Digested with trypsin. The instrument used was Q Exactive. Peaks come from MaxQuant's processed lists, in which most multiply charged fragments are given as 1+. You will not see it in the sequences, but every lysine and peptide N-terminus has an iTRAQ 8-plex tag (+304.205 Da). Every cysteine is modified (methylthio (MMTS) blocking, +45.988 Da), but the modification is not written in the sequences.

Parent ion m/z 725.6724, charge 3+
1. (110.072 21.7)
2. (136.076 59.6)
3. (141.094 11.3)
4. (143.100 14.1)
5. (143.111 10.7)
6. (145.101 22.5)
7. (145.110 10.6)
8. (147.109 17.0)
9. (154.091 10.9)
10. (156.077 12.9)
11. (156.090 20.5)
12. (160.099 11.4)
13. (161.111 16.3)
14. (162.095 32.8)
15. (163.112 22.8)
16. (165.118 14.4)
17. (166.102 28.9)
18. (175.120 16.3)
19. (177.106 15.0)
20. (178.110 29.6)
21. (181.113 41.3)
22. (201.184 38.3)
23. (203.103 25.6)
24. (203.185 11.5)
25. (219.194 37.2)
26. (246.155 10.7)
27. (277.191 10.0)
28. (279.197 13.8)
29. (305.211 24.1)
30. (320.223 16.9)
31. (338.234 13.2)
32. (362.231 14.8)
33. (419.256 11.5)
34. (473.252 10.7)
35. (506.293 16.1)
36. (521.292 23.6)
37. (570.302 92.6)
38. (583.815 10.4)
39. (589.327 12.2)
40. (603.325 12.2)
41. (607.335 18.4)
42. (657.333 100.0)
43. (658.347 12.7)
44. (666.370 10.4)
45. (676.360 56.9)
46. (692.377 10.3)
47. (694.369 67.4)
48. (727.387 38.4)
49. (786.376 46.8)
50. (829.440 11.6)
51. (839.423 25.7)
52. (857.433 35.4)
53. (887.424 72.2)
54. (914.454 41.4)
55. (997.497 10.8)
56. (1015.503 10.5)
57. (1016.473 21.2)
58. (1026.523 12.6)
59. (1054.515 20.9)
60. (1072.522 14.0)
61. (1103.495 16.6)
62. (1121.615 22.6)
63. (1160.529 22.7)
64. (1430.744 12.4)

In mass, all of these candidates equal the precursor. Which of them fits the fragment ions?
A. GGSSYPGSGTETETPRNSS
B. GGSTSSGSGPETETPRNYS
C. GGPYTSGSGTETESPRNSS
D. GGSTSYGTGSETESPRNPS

GGSTSYGTGSETESPRNPS (D). Matches among the b and y ions: 5 for A, 5 for B, 2 for C and 18 for D.

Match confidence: high, 99%
Annotation: y6 (657.333); y5 (570.302); y8 (887.424); b5 (694.369); imm. Y (136.076); b5-H2O (676.360); y7 (786.376); b7 (914.454); b6 (857.433); b6-H2O (839.423); y2 (203.103); tag ion (305.211); y11 (1160.529); y9 (1016.473); b9-H2O (1054.515); b4 (607.335); y10 (1103.495); b3 (506.293); b1 (362.231); b9 (1072.522); b4-H2O (589.327); a6 (829.440); b2 (419.256); b8-H2O (997.497); y4 (473.252); b8 (1015.503); a5 (666.370)